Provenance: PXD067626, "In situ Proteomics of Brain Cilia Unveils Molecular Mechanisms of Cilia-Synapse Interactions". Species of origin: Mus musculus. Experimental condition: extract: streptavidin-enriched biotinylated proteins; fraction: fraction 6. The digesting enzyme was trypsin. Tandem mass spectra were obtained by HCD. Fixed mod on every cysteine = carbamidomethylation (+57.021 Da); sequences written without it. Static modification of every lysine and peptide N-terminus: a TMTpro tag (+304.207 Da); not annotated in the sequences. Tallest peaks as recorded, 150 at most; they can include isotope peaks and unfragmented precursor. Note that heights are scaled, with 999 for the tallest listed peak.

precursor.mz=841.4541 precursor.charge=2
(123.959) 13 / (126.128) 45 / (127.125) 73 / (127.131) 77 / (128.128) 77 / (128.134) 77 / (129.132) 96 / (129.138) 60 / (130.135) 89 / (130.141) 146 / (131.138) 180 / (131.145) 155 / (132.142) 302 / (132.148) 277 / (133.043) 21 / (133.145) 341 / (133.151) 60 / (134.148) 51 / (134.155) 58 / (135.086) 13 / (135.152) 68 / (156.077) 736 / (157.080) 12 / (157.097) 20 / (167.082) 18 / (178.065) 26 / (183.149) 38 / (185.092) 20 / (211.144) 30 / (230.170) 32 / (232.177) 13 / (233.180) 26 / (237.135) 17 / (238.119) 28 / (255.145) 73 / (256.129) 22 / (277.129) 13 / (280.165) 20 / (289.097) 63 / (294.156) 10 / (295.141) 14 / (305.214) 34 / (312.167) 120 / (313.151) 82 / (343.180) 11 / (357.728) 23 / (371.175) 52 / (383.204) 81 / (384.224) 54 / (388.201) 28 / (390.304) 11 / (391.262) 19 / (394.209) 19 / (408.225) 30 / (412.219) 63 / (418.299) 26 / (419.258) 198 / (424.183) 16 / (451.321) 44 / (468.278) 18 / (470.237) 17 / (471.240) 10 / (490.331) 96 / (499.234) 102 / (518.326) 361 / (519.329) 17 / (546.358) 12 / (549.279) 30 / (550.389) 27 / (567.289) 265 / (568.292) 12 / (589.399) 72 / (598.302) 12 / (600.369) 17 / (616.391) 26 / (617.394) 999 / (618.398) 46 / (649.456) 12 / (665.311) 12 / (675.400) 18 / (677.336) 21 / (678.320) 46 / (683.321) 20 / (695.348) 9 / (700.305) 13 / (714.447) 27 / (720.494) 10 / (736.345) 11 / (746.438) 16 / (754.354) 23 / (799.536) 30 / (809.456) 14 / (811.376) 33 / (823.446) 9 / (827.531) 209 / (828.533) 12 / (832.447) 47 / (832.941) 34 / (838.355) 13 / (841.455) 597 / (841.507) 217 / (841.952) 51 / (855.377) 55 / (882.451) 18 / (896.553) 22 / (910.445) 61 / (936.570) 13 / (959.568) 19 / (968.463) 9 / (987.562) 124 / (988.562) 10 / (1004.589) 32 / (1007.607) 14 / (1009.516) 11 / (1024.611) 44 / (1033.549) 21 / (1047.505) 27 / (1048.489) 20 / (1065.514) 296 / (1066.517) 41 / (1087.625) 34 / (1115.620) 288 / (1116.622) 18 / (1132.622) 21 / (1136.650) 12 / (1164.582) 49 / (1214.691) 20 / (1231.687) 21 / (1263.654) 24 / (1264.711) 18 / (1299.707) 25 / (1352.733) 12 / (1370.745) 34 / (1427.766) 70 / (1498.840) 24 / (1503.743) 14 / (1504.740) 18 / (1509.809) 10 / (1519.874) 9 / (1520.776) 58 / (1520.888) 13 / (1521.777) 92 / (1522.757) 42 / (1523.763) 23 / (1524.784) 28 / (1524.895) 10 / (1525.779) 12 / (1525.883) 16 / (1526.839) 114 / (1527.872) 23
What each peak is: y1 +H 156.077, y2 +V 255.145, y3 +G 312.167, y4 +A 383.204, y5 +S 470.237, y6 +P 567.289, y7 +Q 695.348, y8 +C 855.377, y9 +I 968.463, y10 +P 1065.514, y11 +V 1164.582, y12 +V 1263.654, b1 +N 419.258, b2 +V 518.326, b3 +V 617.394, b4 +P 714.447, b5 +I 827.531, b6 +C 987.562, b7 +Q 1115.620, b9 +PS 1299.707, b10 +A 1370.745, b11 +G 1427.766, b12 +V 1526.839, y2-H2O 237.135, y3-H2O 294.156, y6-H2O 549.279, y7-H2O 677.336, y7-NH3 678.320, y8-NH3 838.355, y10-H2O 1047.505, y10-NH3 1048.489, b3-NH3 600.369, b10-H2O 1352.733, b12-NH3 1509.809, a1 391.262, a2 490.331, a3 589.399, a5 799.536, a6 959.568, a7 1087.625, a12 1498.840, precursor-H2O(2+) 832.447, precursor(2+) 841.455, GV internal 157.097, PS-H2O internal 167.082, PI-CO internal 183.149, PS internal 185.092, PI internal 211.144, PSA-H2O internal 238.119, PSA internal 256.129, CQ internal 289.097, QPS-H2O internal 295.141, QPS internal 313.151, PIC internal 371.175, PSAGV internal 412.219, PICQ internal 499.234, PICQPS internal 683.321, C(cam) immonium 133.043, whole tag 305.214, reporter ion 126.128, reporter ion 127.125, reporter ion 127.131, reporter ion 128.128, reporter ion 128.134, reporter ion 129.132, reporter ion 129.138, reporter ion 130.135, reporter ion 130.141, reporter ion 131.138, reporter ion 131.145, reporter ion 132.142, reporter ion 132.148, reporter ion 133.145, reporter ion 133.151, reporter ion 134.148, reporter ion 134.155, reporter ion 135.152, y1 isotope 157.080, y5 isotope 471.240, b2 isotope 519.329, y6 isotope 568.292, b3 isotope 618.398, b5 isotope 828.533, precursor-H2O(2+) isotope 832.941, precursor(2+) isotope 841.952, b6 isotope 988.562, y10 isotope 1066.517, b7 isotope 1116.622
Peptide matches:
1. NVVPICQPSAGVH (confident, 99%)
Mods: only the fixed ones; Precursor error: -0.3 ppm; Intensity explained: 84%; Backbone bonds with an ion: 12 of 12; Source protein: Glycerol-3-phosphate dehydrogenase, mitochondrial (Gpd2, Q64521); Protein positions: 304-316; Protein's organism: Mus musculus; Neutral mass: 1680.894 Da